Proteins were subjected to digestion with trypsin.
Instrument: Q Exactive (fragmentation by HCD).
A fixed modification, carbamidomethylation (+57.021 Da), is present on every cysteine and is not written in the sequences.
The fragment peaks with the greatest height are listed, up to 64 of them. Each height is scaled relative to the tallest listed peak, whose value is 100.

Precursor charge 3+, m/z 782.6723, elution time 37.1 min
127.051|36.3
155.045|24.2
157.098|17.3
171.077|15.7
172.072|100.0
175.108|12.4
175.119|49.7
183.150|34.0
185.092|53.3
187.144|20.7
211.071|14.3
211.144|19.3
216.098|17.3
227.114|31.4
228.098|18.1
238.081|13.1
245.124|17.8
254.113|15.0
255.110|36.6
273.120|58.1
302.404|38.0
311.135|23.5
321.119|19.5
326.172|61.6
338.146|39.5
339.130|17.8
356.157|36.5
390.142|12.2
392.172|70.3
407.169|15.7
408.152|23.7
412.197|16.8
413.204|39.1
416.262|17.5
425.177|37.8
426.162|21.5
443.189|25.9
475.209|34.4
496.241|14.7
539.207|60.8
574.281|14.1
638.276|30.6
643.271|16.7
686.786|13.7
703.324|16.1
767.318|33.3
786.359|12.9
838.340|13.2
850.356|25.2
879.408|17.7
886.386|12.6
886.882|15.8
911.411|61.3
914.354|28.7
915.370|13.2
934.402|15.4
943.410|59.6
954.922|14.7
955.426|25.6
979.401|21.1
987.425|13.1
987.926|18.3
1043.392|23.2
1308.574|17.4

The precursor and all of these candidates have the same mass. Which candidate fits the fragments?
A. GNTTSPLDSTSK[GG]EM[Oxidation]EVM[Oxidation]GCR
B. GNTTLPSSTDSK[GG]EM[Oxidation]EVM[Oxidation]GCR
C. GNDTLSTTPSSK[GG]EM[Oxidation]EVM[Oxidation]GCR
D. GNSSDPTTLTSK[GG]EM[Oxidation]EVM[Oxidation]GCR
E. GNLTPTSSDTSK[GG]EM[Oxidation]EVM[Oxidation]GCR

A = GNTTSPLDSTSK[GG]EM[Oxidation]EVM[Oxidation]GCR. b and y ions matched: 14 for A, 12 for B, 10 for C, 11 for D and 11 for E.

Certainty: confident, 99%
Labelled peaks: b2-17 (155.045); internal SP-28 (157.098); b2 (172.072); y1 (175.119); internal PL-28 (183.150); internal SP (185.092); internal PL (211.144); internal NT (216.098); a3 (245.124); b3-18 (255.110); b3 (273.120); internal PLD (326.172); b4-18 (356.157); y3 (392.172); internal SPLD (413.204); b5-18 (443.189); y4-64 (475.209); y4 (539.207); y5-64 (574.281); y5 (638.276); y9^2 (643.271); y10^2 (686.786); y6-64 (703.324); y6 (767.318); b8 (786.359); y13^2 (838.340); y7-64 (850.356); y15-64^2 (911.411); y7 (914.354); y15-18^2 (934.402); y15^2 (943.410); y8-64 (979.401); y8 (1043.392); y10-64 (1308.574)